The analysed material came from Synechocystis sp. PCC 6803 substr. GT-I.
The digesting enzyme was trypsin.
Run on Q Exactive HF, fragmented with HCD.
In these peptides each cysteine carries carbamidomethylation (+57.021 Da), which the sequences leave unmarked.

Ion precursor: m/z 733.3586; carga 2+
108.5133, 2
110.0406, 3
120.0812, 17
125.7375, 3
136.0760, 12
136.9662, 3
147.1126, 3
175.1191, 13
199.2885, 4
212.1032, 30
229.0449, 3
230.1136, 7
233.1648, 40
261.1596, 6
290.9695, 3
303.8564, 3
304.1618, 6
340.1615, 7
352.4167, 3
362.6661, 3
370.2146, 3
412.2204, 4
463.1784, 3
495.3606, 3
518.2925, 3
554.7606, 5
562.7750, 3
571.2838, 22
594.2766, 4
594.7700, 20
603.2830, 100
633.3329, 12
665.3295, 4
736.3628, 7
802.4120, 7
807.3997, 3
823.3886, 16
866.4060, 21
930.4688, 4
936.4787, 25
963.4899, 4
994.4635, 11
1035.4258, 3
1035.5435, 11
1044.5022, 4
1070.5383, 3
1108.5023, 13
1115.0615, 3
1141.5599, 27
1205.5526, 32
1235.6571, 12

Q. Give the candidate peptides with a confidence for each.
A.
- FIPNQSNM[Oxidation]TIER, 99%

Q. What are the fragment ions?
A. {"y10++": 603.2830, "a2": 233.1648, "y10": 1205.5526, "internal-PN": 212.1032, "y10-CH4SO": 1141.5599, "y10-CH4SO++": 571.2838, "y7": 866.4060, "y10-NH3++": 594.7700, "imm. F": 120.0812, "y1": 175.1191, "y9": 1108.5023, "y8": 994.4635, "internal-PNQ": 340.1615, "y2": 304.1618, "b2": 261.1596, "y9++": 554.7606, "y10-H2O++": 594.2766, "y5": 665.3295, "y9-CH4SO": 1044.5022, "y8-CH4SO": 930.4688, "y4": 518.2925}